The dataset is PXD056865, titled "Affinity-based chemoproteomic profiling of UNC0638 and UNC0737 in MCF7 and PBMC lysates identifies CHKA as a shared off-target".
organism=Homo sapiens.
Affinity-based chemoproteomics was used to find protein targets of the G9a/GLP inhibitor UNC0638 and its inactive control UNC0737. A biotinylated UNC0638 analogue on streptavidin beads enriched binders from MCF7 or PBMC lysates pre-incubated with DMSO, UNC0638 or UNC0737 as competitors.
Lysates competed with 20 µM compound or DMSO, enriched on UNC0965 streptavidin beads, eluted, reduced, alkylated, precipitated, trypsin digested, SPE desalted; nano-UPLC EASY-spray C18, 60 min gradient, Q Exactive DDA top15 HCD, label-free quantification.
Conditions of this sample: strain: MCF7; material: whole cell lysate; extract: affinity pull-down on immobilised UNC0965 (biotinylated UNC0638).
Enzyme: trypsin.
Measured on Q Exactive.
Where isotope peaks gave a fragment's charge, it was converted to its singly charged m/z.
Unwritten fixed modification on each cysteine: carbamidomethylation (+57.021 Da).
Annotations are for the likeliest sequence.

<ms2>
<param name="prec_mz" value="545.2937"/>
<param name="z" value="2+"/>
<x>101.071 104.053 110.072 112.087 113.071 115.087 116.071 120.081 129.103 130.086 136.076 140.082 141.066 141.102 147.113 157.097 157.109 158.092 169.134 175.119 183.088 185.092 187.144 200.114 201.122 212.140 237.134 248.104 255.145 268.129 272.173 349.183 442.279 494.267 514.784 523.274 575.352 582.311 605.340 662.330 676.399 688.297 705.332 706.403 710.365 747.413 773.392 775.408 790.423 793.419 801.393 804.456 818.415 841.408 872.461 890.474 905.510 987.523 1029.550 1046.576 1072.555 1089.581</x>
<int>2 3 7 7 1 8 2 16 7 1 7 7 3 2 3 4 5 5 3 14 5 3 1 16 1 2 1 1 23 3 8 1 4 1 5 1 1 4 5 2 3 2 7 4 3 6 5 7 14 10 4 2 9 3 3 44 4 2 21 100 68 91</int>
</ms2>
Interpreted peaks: y1 175.119; y2 272.173; y4 442.279; y5 605.340; y7 793.419; y8 890.474; b1 200.114; b6 705.332; b7 818.415; y1-H2O 157.109; y1-NH3 158.092; y2-NH3 255.145; y7-H2O 775.408; y8-H2O 872.461; b7-NH3 801.393; a7 790.423; prec 1089.581; imm(R-NH3) 112.087; imm(Y) 136.076
Peptide candidates:
#1 (carb)-RPSTYGIPR | good, 85%
Modifications: carbamylation on the N-terminus | Elemental formula: C47H76N16O14 | Intensity explained: 46% | Protein match: General transcription factor II-I (GTF2I, P78347) | Species: Homo sapiens | Neutral mass: 1088.573 Da | Residues the ladder does not order: S3-T4